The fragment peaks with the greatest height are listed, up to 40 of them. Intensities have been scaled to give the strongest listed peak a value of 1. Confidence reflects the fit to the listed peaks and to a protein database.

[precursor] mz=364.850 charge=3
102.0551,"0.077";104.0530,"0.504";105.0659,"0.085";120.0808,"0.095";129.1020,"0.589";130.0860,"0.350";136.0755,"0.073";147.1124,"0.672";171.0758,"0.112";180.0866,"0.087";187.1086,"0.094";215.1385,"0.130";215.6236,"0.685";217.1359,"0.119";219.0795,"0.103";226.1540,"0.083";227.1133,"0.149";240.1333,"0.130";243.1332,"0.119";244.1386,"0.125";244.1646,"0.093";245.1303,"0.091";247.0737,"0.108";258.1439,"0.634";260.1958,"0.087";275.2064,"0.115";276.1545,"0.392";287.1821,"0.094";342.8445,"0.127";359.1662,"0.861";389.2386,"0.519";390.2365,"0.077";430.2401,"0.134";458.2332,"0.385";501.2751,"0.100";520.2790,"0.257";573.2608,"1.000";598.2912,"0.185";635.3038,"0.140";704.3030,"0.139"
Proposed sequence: SRDVDMLEK
Confidence: 99%
PTMs: none
Chemical formula: C44H77N13O17S
Matched intensity: 77%
Cleavages seen: 7 of 8
Protein's organism: Marchantia polymorpha
Stretches of unproven order: S1-R2
Peak assignments:
573.2608	b5
359.1662	b3
147.1124	y1
258.1439	y2-H2O
129.1020	y1-H2O
389.2386	y3
104.0530	M immonium
276.1545	y2
458.2332	b4
130.0860	y1-NH3
520.2790	y4
227.1133	b2-NH3
635.3038	y5
704.3030	b6
430.2401	a4
215.1385	internal-LE-CO
244.1386	b2
217.1359	internal-ML-CO
243.1332	internal-LE
247.0737	internal-DM
219.0795	internal-DM-CO
245.1303	internal-ML
180.0866	b3(2+)
102.0551	E immonium

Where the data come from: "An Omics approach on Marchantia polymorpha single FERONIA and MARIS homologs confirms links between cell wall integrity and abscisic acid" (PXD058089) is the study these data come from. Organism of origin: Marchantia polymorpha. Experimental condition: run type: fraction series; material: thallus with rhizoids; pooled conditions: Tak-1, Tak-2, Mpfer-1, Mpmri-1; extract: strong cation exchange fractionation; fraction: SCX fraction 7. Proteolytic enzyme: trypsin. The instrument in this experiment was Q Exactive Plus; ions were fragmented by HCD.